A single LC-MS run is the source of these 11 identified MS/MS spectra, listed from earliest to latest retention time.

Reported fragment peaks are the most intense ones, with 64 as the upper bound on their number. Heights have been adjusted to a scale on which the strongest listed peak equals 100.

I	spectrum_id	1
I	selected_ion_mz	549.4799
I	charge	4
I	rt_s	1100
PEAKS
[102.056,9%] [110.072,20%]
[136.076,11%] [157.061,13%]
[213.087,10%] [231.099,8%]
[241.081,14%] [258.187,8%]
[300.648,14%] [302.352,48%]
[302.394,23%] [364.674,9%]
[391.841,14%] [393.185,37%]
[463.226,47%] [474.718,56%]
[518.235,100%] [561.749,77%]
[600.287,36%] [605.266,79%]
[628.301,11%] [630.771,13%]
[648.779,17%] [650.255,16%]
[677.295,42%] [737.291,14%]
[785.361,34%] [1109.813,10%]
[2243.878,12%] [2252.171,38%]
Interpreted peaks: {"y(5)": 463.226, "y(6)": 600.287, "y(6)++": 300.648, "y(7)++": 364.674, "y(8)": 785.361, "y(8)++": 393.185, "y(9)++": 474.718, "y(10)++": 518.235, "y(11)++": 561.749, "y(12)++": 605.266, "y(13)++": 648.779, "y(14)++": 677.295, "b(2)-H2O": 241.081, "b(6)-H2O": 650.255, "b(7)-H2O": 737.291, "a(1)": 102.056, "a(2)": 231.099, "immonium H": 110.072, "immonium Y": 136.076}
Proposed sequence: [Acetyl]-SEQHGSSSGSSSSYGQHGSGSR
Posterior probability: 90%
Explained intensity: 76%
Bond coverage: 10 of 21

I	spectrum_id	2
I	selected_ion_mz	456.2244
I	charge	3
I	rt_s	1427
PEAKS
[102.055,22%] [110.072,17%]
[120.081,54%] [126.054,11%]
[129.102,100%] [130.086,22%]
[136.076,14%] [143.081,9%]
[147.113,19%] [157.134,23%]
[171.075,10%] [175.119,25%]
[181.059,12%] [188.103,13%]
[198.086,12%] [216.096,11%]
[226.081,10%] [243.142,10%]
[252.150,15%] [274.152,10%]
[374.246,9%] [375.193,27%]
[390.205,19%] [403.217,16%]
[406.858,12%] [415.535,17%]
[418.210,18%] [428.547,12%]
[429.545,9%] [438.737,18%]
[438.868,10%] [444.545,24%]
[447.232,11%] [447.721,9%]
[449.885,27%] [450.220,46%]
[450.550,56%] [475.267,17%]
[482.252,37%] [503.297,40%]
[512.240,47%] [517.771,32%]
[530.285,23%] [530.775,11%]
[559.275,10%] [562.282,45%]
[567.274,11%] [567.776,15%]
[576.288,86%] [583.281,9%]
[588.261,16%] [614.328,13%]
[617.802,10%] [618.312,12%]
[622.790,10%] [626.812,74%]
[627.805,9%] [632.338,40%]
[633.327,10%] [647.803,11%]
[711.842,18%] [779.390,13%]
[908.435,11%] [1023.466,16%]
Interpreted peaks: {"y(1)": 147.113, "y(3)": 374.246, "y(4)": 503.297, "y(4)++": 252.150, "y(5)": 632.338, "y(6)": 779.390, "y(6)++": 390.205, "y(7)": 908.435, "y(8)": 1023.466, "y(8)++": 512.240, "y(9)++": 576.288, "y(10)++": 626.812, "y(10)+++": 418.210, "b(2)": 216.096, "b(5)": 588.261, "y(1)-H2O": 129.102, "y(1)-NH3": 130.086, "y(4)-H2O++": 243.142, "y(5)-H2O": 614.328, "y(9)-H2O++": 567.274, "y(9)-NH3++": 567.776, "y(10)-H2O++": 617.802, "b(2)-H2O": 198.086, "a(2)": 188.103, "p-H2O+++": 450.220, "p-NH3+++": 450.550, "immonium E": 102.055, "immonium F": 120.081}
Proposed sequence: NTKDEFEERAK
Posterior probability: 99%
Explained intensity: 58%
Bond coverage: 9 of 10

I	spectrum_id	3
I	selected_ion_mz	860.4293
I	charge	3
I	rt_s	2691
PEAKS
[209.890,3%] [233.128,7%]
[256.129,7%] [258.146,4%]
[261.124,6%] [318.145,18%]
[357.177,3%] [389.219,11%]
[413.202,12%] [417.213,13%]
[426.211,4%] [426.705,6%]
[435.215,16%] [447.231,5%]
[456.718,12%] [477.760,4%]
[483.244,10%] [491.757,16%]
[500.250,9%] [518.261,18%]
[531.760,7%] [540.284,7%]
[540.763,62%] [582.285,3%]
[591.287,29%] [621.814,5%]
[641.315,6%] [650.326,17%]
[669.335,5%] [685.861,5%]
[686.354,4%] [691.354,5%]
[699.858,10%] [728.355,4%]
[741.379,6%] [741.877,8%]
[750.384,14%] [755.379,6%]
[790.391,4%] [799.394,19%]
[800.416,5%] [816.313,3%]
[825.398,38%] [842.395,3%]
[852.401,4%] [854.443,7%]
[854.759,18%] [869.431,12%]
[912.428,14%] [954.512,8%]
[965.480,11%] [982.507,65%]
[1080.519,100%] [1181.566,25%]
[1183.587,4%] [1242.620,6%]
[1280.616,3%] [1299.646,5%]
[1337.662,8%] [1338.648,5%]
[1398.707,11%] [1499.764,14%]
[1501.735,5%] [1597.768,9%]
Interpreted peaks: {"y(4)": 447.231, "y(6)": 641.315, "y(8)": 825.398, "y(8)++": 413.202, "y(9)": 912.428, "y(9)++": 456.718, "y(11)": 1080.519, "y(11)++": 540.763, "y(12)": 1181.566, "y(12)++": 591.287, "y(14)": 1337.662, "y(14)++": 669.335, "y(16)": 1597.768, "y(16)++": 799.394, "b(6)": 755.379, "b(7)": 869.431, "b(7)++": 435.215, "b(8)": 982.507, "b(8)++": 491.757, "b(9)++": 540.284, "b(10)": 1242.620, "b(10)++": 621.814, "b(11)": 1299.646, "b(11)++": 650.326, "b(12)": 1398.707, "b(12)++": 699.858, "b(13)": 1499.764, "b(13)++": 750.384, "y(12)-H2O++": 582.285, "b(7)-NH3": 852.401, "b(7)-H2O++": 426.211, "b(7)-NH3++": 426.705, "b(8)-NH3": 965.480, "b(8)-NH3++": 483.244, "b(12)-NH3++": 691.354, "b(13)-H2O++": 741.379, "b(13)-NH3++": 741.877, "b(14)-NH3++": 790.391, "a(8)": 954.512, "p-NH3+++": 854.759, "internal PY-CO": 233.128, "internal PAS": 256.129, "internal GVT": 258.146, "internal PY": 261.124, "internal PYG": 318.145, "internal TPAS": 357.177, "internal PYGV": 417.213, "internal PYGVT": 518.261}
Proposed sequence: QVRDQQNLPYGVTPASPSGHSQGR
Posterior probability: 99%
Explained intensity: 90%
Bond coverage: 12 of 23

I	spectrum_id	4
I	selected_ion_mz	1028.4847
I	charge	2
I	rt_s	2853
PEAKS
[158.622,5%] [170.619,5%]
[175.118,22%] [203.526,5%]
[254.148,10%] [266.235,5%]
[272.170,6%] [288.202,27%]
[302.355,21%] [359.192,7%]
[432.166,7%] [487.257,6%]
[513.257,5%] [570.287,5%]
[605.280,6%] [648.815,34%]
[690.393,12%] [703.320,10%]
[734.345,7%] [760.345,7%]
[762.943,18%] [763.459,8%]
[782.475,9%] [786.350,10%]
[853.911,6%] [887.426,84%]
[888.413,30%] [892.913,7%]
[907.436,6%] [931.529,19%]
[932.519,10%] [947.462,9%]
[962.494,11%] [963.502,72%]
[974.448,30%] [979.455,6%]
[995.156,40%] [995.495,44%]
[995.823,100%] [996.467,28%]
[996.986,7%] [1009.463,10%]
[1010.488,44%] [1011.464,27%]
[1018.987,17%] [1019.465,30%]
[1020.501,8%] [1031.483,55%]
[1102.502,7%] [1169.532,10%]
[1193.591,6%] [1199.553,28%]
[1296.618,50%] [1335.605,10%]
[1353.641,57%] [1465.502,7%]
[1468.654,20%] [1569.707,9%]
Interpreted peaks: {"y(1)": 175.118, "y(2)": 288.202, "y(5)": 605.280, "y(8)": 887.426, "y(9)": 974.448, "y(10)": 1031.483, "y(11)": 1102.502, "y(12)": 1199.553, "y(13)": 1296.618, "y(13)++": 648.815, "y(14)": 1353.641, "y(15)": 1468.654, "y(16)": 1569.707, "y(18)++": 892.913, "b(4)": 359.192, "b(5)": 487.257, "b(7)": 703.320, "b(8)": 760.345, "b(13)": 1169.532, "y(14)-H2O": 1335.605, "b(3)-H2O": 254.148, "b(6)-H2O": 570.287, "p-H2O++": 1019.465}
Proposed sequence: ASLSQTDGPPAGSPGQDSDLR
Posterior probability: 99%
Explained intensity: 46%
Bond coverage: 14 of 20

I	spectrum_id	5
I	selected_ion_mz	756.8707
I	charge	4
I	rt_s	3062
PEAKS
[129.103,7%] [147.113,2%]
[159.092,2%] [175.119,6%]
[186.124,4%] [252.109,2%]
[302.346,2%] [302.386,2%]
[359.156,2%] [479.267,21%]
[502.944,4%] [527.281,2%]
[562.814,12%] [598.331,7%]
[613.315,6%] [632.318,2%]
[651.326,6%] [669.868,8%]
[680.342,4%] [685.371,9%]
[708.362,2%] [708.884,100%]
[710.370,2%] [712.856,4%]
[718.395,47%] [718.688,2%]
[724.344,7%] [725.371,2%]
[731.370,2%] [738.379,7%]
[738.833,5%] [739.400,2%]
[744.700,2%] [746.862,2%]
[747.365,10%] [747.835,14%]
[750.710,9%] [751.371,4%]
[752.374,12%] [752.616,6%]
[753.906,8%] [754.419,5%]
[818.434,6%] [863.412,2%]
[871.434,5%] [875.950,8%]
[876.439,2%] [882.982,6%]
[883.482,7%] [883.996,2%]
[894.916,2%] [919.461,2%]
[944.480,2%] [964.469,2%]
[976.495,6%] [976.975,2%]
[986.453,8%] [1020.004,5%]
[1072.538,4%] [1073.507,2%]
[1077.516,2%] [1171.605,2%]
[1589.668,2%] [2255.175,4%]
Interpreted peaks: {"y(1)": 175.119, "y(12)++": 669.868, "y(13)++": 718.395, "y(13)+++": 479.267, "y(14)++": 753.906, "y(14)+++": 502.944, "y(15)++": 818.434, "y(16)++": 875.950, "y(17)++": 919.461, "y(17)+++": 613.315, "y(18)+++": 632.318, "y(19)++": 976.495, "y(19)+++": 651.326, "y(20)++": 1020.004, "y(20)+++": 680.342, "y(21)++": 1077.516, "y(21)+++": 718.688, "b(5)": 598.331, "b(6)": 685.371, "b(7)": 871.434, "b(8)": 986.453, "b(9)": 1073.507, "b(15)": 1589.668, "b(21)+++": 751.371, "p-H2O++++": 752.374, "p-NH3++++": 752.616, "immonium W": 159.092}
Proposed sequence: [Acetyl]-RQATVSWDSGGSDEAPPKPSRPGYPSPR
Posterior probability: 99%
Explained intensity: 45%
Bond coverage: 14 of 27

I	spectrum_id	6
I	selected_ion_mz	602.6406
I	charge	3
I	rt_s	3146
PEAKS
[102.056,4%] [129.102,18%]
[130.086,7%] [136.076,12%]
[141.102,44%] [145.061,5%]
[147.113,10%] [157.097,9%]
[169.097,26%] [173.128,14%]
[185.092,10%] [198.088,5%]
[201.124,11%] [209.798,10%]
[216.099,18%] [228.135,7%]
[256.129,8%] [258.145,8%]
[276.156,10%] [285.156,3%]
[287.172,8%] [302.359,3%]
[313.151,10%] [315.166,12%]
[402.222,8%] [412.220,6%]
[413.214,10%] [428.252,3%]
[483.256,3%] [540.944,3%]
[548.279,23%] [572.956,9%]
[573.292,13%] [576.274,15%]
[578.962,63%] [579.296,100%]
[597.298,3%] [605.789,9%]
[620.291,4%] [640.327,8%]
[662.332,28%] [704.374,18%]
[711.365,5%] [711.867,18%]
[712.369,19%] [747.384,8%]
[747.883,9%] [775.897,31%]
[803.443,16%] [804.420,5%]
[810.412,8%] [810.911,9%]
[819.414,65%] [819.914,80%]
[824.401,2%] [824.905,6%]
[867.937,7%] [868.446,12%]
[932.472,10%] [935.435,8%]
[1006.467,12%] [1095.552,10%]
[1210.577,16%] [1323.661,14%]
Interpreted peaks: {"y(1)": 147.113, "y(2)": 276.156, "y(3)": 413.214, "y(4)": 576.274, "y(5)": 704.374, "y(6)": 803.443, "y(6)++": 402.222, "y(8)": 1095.552, "y(8)++": 548.279, "y(9)": 1210.577, "y(9)++": 605.789, "y(10)": 1323.661, "y(10)++": 662.332, "y(11)++": 711.867, "y(12)++": 747.384, "y(13)++": 775.897, "y(14)++": 819.414, "y(15)++": 867.937, "y(15)+++": 578.962, "b(2)": 169.097, "b(3)": 256.129, "b(4)": 313.151, "b(6)": 483.256, "b(8)": 711.365, "y(1)-H2O": 129.102, "y(1)-NH3": 130.086, "y(2)-H2O": 258.145, "y(14)-H2O++": 810.412, "a(2)": 141.102, "a(3)": 228.135, "a(4)": 285.156, "internal SG": 145.061, "internal PS-CO": 157.097, "internal PS": 185.092, "internal SGA-H2O": 198.088, "internal SGA": 216.099, "internal SGAV": 315.166, "internal PSGAV": 412.220, "immonium E": 102.056, "immonium Y": 136.076, "y(15)+++ M+1": 579.296, "y(11)++ M+1": 712.369, "y(12)++ M+1": 747.883, "y(14)-H2O++ M+1": 810.911, "y(14)++ M+1": 819.914, "y(15)++ M+1": 868.446}
Proposed sequence: APSGAVLDYEVKYHEK
Posterior probability: 99%
Explained intensity: 86%
Bond coverage: 14 of 15

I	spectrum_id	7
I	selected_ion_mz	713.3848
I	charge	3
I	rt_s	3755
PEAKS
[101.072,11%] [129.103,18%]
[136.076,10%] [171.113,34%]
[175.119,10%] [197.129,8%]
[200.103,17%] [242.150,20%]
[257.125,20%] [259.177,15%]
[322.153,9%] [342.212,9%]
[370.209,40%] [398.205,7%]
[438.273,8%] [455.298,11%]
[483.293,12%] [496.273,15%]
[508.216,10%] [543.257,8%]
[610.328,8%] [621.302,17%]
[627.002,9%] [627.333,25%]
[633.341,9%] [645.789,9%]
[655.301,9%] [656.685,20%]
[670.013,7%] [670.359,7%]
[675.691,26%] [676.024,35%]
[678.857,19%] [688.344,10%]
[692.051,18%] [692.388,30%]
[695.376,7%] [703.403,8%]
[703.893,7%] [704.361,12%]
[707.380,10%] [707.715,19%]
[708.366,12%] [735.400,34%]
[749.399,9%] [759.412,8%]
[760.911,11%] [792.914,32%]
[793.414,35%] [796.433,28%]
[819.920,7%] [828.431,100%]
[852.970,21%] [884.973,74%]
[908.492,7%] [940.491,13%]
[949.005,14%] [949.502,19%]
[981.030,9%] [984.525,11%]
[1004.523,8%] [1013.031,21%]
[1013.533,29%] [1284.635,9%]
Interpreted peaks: {"y(1)": 175.119, "y(2)": 322.153, "y(4)": 508.216, "y(5)": 621.302, "y(6)": 749.399, "y(8)++": 496.273, "y(10)++": 610.328, "y(11)++": 678.857, "y(12)++": 735.400, "y(13)++": 792.914, "y(14)++": 828.431, "y(15)++": 884.973, "y(16)++": 949.005, "y(17)++": 984.525, "y(17)+++": 656.685, "y(18)++": 1013.031, "y(18)+++": 675.691, "b(2)": 171.113, "b(3)": 242.150, "b(4)": 370.209, "b(5)": 483.293, "b(13)++": 695.376, "y(12)-CH4SO++": 703.403, "y(13)-CH4SO++": 760.911, "y(14)-CH4SO++": 796.433, "y(14)-NH3++": 819.920, "y(15)-CH4SO++": 852.970, "y(16)-NH3++": 940.491, "y(18)-CH4SO++": 981.030, "y(18)-NH3++": 1004.523, "a(4)": 342.212, "a(5)": 455.298, "p-CH4SO+++": 692.051, "p-H2O+++": 707.380, "p-NH3+++": 707.715, "internal AQ": 200.103, "internal GAQ": 257.125, "immonium Q": 101.072, "y(18)+++ M+1": 676.024, "p-CH4SO+++ M+1": 692.388, "y(13)++ M+1": 793.414, "y(16)++ M+1": 949.502, "y(18)++ M+1": 1013.533}
Proposed sequence: LGAQLADLHLDNKKLGEM[Oxidation]R
Posterior probability: 99%
Explained intensity: 81%
Bond coverage: 15 of 18

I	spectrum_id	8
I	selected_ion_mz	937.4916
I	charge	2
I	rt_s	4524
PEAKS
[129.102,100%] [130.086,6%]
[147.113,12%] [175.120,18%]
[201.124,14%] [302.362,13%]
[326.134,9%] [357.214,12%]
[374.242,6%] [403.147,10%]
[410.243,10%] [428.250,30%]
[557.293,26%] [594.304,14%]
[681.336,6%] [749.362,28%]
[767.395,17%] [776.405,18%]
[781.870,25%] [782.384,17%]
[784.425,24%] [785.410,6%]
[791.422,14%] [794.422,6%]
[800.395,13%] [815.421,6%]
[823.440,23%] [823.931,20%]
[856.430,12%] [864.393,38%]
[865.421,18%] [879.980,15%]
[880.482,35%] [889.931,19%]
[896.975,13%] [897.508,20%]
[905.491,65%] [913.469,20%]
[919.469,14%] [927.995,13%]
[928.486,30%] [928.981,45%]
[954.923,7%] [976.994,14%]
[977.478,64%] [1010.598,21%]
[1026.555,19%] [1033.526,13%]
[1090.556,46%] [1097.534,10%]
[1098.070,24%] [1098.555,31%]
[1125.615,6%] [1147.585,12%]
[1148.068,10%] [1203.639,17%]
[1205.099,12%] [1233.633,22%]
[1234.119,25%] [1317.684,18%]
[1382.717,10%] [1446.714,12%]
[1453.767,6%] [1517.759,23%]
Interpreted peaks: {"y(1)": 147.113, "y(3)": 374.242, "y(6)": 749.362, "y(7)": 864.393, "y(8)": 977.478, "y(9)": 1090.556, "y(10)": 1203.639, "y(11)": 1317.684, "y(12)": 1446.714, "y(13)": 1517.759, "y(14)++": 823.440, "y(15)++": 879.980, "b(3)": 357.214, "b(4)": 428.250, "b(5)": 557.293, "b(7)": 784.425, "b(8)": 897.508, "b(9)": 1010.598, "b(10)": 1125.615, "y(1)-H2O": 129.102, "y(1)-NH3": 130.086, "y(7)-CH4SO": 800.395, "y(8)-CH4SO": 913.469, "y(9)-CH4SO": 1026.555, "y(13)-CH4SO": 1453.767, "b(4)-H2O": 410.243, "b(7)-NH3": 767.395, "b(8)-NH3": 880.482, "a(2)": 201.124, "p-CH4SO++": 905.491, "p-H2O++": 928.486, "p-NH3++": 928.981}
Proposed sequence: DLKAENLLLDNNM[Oxidation]NIK
Posterior probability: 99%
Explained intensity: 64%
Bond coverage: 12 of 15

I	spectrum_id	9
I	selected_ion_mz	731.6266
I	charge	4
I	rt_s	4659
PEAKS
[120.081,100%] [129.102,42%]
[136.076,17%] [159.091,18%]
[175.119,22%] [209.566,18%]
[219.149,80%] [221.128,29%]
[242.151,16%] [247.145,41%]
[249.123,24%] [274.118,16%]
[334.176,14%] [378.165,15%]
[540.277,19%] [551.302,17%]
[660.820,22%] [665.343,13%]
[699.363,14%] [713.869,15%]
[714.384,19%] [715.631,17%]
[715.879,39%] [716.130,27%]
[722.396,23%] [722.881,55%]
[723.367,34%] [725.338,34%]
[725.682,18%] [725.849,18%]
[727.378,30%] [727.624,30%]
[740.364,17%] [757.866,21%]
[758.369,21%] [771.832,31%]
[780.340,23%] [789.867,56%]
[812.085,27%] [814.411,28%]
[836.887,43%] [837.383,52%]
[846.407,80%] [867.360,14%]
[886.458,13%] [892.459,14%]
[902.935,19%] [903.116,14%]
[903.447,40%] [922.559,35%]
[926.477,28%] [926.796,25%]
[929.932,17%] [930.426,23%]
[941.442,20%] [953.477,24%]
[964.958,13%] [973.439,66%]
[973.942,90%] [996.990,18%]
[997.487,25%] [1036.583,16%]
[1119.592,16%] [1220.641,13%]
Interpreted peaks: {"y(1)": 175.119, "y(10)++": 660.820, "y(11)++": 725.338, "y(12)++": 789.867, "y(13)++": 846.407, "y(14)++": 902.935, "y(15)++": 953.477, "y(16)++": 996.990, "y(22)+++": 892.459, "b(2)": 249.123, "b(3)": 378.165, "b(10)": 1119.592, "y(12)-CH4SO++": 757.866, "y(13)-H2O++": 837.383, "b(10)-H2O++": 551.302, "a(2)": 221.128, "p-CH4SO++++": 715.631, "p-NH3++++": 727.378, "immonium F": 120.081, "p-CH4SO++++ M+1": 715.879, "p-CH4SO++++ M+2": 716.130, "p-NH3++++ M+1": 727.624, "y(12)-CH4SO++ M+1": 758.369, "y(16)++ M+1": 997.487}
Proposed sequence: FTELKAQLSTILEEEKAQQEERM[Oxidation]R
Posterior probability: 90%
Explained intensity: 41%
Bond coverage: 10 of 23

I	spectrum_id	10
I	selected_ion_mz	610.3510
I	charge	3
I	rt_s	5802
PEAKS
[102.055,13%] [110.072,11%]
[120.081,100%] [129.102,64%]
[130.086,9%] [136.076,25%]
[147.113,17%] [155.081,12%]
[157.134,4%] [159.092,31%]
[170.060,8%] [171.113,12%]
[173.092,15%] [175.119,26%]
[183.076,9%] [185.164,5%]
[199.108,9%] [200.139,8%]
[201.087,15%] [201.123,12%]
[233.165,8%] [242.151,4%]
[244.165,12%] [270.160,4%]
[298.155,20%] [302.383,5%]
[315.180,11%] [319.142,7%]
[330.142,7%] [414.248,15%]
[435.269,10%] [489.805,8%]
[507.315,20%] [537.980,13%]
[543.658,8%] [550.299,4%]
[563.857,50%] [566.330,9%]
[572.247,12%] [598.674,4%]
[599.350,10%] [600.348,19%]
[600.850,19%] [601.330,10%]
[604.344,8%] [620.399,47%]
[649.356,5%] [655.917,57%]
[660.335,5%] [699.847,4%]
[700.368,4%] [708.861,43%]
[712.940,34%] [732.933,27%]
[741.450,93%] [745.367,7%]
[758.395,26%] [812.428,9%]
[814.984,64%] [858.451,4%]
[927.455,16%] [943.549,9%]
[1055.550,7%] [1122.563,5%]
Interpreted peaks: {"y(1)": 175.119, "y(8)++": 507.315, "y(9)++": 563.857, "y(10)++": 620.399, "y(11)++": 655.917, "y(12)++": 712.940, "y(13)++": 741.450, "y(14)++": 814.984, "y(14)+++": 543.658, "b(2)": 201.087, "y(3)-NH3++": 200.139, "y(5)-NH3": 599.350, "y(13)-NH3++": 732.933, "b(2)-H2O": 183.076, "b(3)-H2O": 330.142, "b(6)-H2O": 572.247, "b(9)-NH3": 927.455, "a(1)": 102.055, "a(2)": 173.092, "p-H2O+++": 604.344, "internal LQ": 242.151, "internal FGN": 319.142, "immonium F": 120.081}
Proposed sequence: EAFGNALLQRLEALKR
Posterior probability: 99%
Explained intensity: 55%
Bond coverage: 8 of 15

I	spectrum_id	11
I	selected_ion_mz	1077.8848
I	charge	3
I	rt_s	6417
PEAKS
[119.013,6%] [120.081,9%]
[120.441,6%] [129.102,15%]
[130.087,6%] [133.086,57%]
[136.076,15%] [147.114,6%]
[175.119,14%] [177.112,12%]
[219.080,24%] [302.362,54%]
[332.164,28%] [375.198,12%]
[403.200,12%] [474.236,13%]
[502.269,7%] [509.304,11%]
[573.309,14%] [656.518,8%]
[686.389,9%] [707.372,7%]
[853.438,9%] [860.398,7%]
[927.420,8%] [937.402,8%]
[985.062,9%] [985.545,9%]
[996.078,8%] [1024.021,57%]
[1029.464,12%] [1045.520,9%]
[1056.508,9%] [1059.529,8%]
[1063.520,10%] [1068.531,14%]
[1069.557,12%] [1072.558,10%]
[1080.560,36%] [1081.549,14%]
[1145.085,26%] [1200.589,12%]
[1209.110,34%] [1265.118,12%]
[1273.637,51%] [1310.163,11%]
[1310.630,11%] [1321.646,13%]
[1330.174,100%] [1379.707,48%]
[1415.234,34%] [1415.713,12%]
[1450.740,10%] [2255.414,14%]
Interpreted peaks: {"y(1)": 175.119, "y(18)++": 1024.021, "y(19)++": 1080.560, "y(20)++": 1145.085, "y(21)++": 1209.110, "y(22)++": 1273.637, "y(23)++": 1330.174, "y(24)++": 1379.707, "y(25)++": 1415.234, "y(26)++": 1450.740, "b(2)": 219.080, "b(3)": 332.164, "b(4)": 403.200, "b(5)": 474.236, "b(6)": 573.309, "b(7)": 686.389, "y(9)-NH3": 1056.508, "y(21)-NH3++": 1200.589, "y(22)-NH3++": 1265.118, "b(6)-CH4SO": 509.304}
Proposed sequence: AM[Oxidation]LAAVLEQELPALAENLHQEQKQEQGAR
Posterior probability: 90%
Explained intensity: 56%
Bond coverage: 11 of 28

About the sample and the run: The sample was obtained from Homo sapiens. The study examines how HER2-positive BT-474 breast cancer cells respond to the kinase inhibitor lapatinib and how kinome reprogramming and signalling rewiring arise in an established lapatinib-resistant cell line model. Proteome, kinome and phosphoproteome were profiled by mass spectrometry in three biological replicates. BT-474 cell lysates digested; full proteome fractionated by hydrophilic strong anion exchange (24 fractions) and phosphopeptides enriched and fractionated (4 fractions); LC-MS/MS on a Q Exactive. Sample conditions: material: cultured breast cancer cells. Digestion: trypsin. The spectra were recorded with HCD fragmentation.